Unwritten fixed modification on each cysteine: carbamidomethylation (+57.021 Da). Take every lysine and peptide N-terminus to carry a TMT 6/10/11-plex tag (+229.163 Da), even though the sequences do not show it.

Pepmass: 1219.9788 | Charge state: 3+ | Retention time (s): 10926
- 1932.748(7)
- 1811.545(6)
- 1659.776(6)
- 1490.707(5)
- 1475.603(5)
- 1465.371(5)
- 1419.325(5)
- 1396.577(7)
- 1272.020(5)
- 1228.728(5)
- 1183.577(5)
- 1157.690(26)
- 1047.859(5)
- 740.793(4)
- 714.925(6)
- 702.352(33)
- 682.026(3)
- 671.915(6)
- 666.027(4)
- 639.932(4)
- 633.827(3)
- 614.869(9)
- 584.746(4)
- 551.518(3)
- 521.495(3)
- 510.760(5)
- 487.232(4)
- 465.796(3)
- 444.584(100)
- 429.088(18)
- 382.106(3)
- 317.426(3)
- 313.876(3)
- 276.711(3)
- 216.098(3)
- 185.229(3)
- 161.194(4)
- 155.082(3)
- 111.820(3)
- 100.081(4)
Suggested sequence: DKQVIDAISAAISQTPGCSLLDVDPGASTNR
How sure: 60%
Ions assigned: 216.098 = int GAS | 614.869 = b7++ | 702.352 = y7 | 714.925 = b9++ | 1157.690 = b6 | 1228.728 = b7

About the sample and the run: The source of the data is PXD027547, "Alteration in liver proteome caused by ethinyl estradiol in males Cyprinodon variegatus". The biological source of the sample is Cyprinodon variegatus. The study asks how the synthetic estrogen ethinyl estradiol changes the liver proteome of adult male sheepshead minnow. Fish were exposed to 100 ng/L ethinyl estradiol or a DMSO solvent control for 7 days. Five pools per treatment, each of three fish, were labelled in one TMT10-plex set and split into 8 fractions. The sample: run type: fraction series; material: liver; sex: male; TMT mix: 5 ethinyl estradiol 100 ng/L pools and 5 solvent control (DMSO) pools; time: 7 days exposure. Digestion protease: trypsin. Instrument = LTQ Orbitrap Elite.